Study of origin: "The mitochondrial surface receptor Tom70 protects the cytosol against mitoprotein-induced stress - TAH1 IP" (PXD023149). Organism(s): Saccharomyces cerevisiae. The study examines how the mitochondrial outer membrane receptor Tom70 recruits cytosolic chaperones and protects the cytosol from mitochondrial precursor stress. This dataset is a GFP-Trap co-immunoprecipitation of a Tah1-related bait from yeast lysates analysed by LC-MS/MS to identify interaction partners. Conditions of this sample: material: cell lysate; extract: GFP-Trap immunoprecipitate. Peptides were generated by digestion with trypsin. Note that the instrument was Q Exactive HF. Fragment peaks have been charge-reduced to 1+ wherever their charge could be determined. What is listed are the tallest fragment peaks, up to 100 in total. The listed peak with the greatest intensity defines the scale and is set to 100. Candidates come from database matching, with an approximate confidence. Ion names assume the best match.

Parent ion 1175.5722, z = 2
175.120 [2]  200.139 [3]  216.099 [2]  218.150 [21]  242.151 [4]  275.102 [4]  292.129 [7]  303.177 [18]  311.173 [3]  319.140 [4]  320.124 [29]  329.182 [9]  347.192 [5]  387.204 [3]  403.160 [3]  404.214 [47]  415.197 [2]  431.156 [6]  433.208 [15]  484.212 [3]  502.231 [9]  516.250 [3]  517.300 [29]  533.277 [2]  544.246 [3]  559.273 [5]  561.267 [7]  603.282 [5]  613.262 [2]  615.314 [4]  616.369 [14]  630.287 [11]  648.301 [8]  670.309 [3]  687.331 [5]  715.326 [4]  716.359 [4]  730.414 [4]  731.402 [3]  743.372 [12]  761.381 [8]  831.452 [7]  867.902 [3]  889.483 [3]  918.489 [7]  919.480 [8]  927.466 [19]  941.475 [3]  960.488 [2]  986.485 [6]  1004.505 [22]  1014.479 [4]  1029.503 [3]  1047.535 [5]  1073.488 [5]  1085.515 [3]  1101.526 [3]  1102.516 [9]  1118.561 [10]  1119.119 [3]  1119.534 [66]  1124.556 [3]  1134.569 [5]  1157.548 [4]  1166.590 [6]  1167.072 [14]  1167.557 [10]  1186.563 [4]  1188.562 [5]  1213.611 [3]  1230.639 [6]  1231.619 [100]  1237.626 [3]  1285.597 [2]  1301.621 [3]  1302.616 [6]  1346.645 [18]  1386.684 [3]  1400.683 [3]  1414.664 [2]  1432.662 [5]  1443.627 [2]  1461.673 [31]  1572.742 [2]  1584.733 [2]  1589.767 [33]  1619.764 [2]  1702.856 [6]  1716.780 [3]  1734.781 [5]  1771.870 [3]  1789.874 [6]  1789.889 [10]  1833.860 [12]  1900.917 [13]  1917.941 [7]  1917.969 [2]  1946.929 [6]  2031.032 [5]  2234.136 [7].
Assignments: [(200.14, "y2-H2O"), (216.10, "internal QS"), (218.15, "y2"), (242.15, "internal IQ"), (292.13, "a3"), (320.12, "b3"), (329.18, "y3-H2O"), (347.19, "y3"), (404.21, "y4"), (415.20, "b4-H2O"), (433.21, "b4"), (517.30, "y5"), (533.28, "a5"), (544.25, "b5-NH3"), (559.27, "y11-NH3^2+"), (561.27, "b5"), (616.37, "y6"), (630.29, "b6-H2O"), (648.30, "b6"), (730.41, "y7"), (743.37, "b7-H2O"), (761.38, "b7"), (831.45, "y8"), (867.90, "b16^2+"), (889.48, "b8"), (918.49, "y9"), (986.49, "b9-H2O"), (1004.51, "b9"), (1047.54, "y10"), (1101.53, "b10-H2O"), (1102.52, "b21^2+"), (1119.53, "b10"), (1134.57, "y11"), (1167.07, "precursor-NH3^2+"), (1213.61, "y12-H2O"), (1231.62, "y12"), (1285.60, "b12-H2O"), (1346.65, "y13"), (1414.66, "b13-H2O"), (1432.66, "b13"), (1461.67, "y14"), (1572.74, "y15-NH3"), (1589.77, "y15"), (1702.86, "y16"), (1716.78, "b16-H2O"), (1734.78, "b16"), (1771.87, "y17-H2O"), (1789.87, "y17"), (1833.86, "b17"), (1900.92, "y18-NH3"), (1917.94, "y18"), (1946.93, "b18"), (2031.03, "y19")]
Candidates, best first:
* N(+0.98)GFIQSLKDDPSQ(+0.98)STNVLGEAK (strong, 95%)
Formula: C100H160N26O39
Precursor mass error: -1.6 ppm
Share of listed intensity explained: 74%
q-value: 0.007
Protein: Immunoglobulin G-binding protein A (spa, P38507)
Location: 123-144
Protein's organism: Staphylococcus aureus